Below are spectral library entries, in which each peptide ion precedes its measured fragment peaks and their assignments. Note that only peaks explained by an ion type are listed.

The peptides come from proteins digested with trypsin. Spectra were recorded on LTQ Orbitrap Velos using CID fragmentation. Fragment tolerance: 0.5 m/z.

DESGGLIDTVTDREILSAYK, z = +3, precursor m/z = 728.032
[
1. 245.03 | 0.027 "b2"
2. 541.26 | 0.021 "b6-H2O"
3. 598.49 | 0.022 "y10++"
4. 640.86 | 0.122 "y18-H2O+++"
5. 646.78 | 0.022 "y18+++"
6. 756.07 | 0.149 "y13++"
7. 812.66 | 0.282 "y14++"
8. 869.18 | 0.082 "y15++"
9. 897.79 | 0.139 "y16++"
10. 926.26 | 0.291 "y17++"
11. 969.76 | 1.000 "y18++"
]
Assignment confidence: 99%

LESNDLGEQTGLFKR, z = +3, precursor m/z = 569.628
[
1. 215.10 | 0.042 "a2"
2. 243.05 | 0.056 "b2"
3. 518.43 | 0.060 "y9++"
4. 632.51 | 0.030 "y11++"
5. 689.54 | 0.052 "y12++"
6. 729.20 | 0.012 "b7"
7. 733.08 | 1.000 "y13++"
8. 797.61 | 0.137 "y14++"
]
Assignment confidence: 99%

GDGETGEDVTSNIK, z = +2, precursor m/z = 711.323
[
1. 260.16 | 0.038 "y2"
2. 331.19 | 0.039 "a4"
3. 341.09 | 0.102 "b4-H2O"
4. 359.11 | 0.089 "b4"
5. 374.23 | 0.061 "y3"
6. 442.21 | 0.141 "b5-H2O"
7. 460.17 | 0.148 "b5"
8. 461.29 | 0.342 "y4"
9. 462.29 | 0.066 "y4 13C"
10. 499.18 | 0.075 "b6-H2O"
11. 532.44 | 0.100 "y10++"
12. 562.37 | 0.677 "y5"
13. 563.37 | 0.129 "y5 13C"
14. 616.59 | 0.350 "y12-H2O++"
15. 625.59 | 0.232 "y12++"
16. 628.23 | 0.181 "b7-H2O"
17. 629.11 | 0.065 "b7-H2O 13C"
18. 646.32 | 0.155 "b7"
19. 661.47 | 0.222 "y6"
20. 662.58 | 0.097 "y6 13C"
21. 702.47 | 0.623 "p-H2O++"
22. 743.33 | 0.062 "b8-H2O"
23. 761.34 | 0.082 "b8"
24. 776.44 | 0.621 "y7"
25. 777.48 | 0.198 "y7 13C"
26. 842.36 | 0.180 "b9-H2O"
27. 860.39 | 0.269 "b9"
28. 861.37 | 0.094 "b9 13C"
29. 905.52 | 0.201 "y8"
30. 906.44 | 0.089 "y8 13C"
31. 943.44 | 0.120 "b10-H2O"
32. 962.55 | 1.000 "y9"
33. 963.53 | 0.380 "y9 13C"
34. 1045.71 | 0.039 "y10-H2O"
35. 1048.59 | 0.044 "b11"
36. 1063.63 | 0.906 "y10"
37. 1064.60 | 0.372 "y10 13C"
38. 1144.59 | 0.043 "b12-H2O"
39. 1257.58 | 0.072 "b13-H2O"
40. 1275.68 | 0.085 "b13"
41. 1276.75 | 0.064 "b13 13C"
]
Assignment confidence: 99%

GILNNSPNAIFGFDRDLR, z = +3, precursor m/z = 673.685
[
1. 284.15 | 0.020 "b3"
2. 288.19 | 0.077 "y2"
3. 398.26 | 0.018 "b4"
4. 512.32 | 0.024 "b5"
5. 599.45 | 0.029 "b6"
6. 605.46 | 0.072 "y10++"
7. 617.24 | 1.000 "y16+++"
8. 662.36 | 0.516 "y11++"
9. 711.14 | 0.497 "y12++"
10. 754.64 | 0.499 "y13++"
11. 811.63 | 0.406 "y14++"
12. 857.77 | 0.098 "b16-H2O++ or b16-NH3++"
13. 866.67 | 0.117 "b16++"
14. 868.71 | 0.739 "y15++"
15. 925.26 | 0.312 "y16++"
]
Assignment confidence: 99%

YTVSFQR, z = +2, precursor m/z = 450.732
[
1. 175.11 | 0.043 "y1"
2. 237.10 | 0.214 "a2"
3. 247.07 | 0.083 "b2-H2O"
4. 265.11 | 0.282 "b2"
5. 303.20 | 0.045 "y2"
6. 318.71 | 0.056 "y5++"
7. 346.21 | 0.211 "b3-H2O"
8. 432.30 | 0.056 "y3-H2O"
9. 433.30 | 0.104 "y3-NH3 or b4-H2O"
10. 441.77 | 0.651 "p-H2O++"
11. 537.35 | 0.478 "y4"
12. 538.34 | 0.044 "y4 13C"
13. 636.38 | 1.000 "y5"
14. 637.38 | 0.103 "y5 13C"
15. 737.47 | 0.085 "y6"
]
Assignment confidence: 98%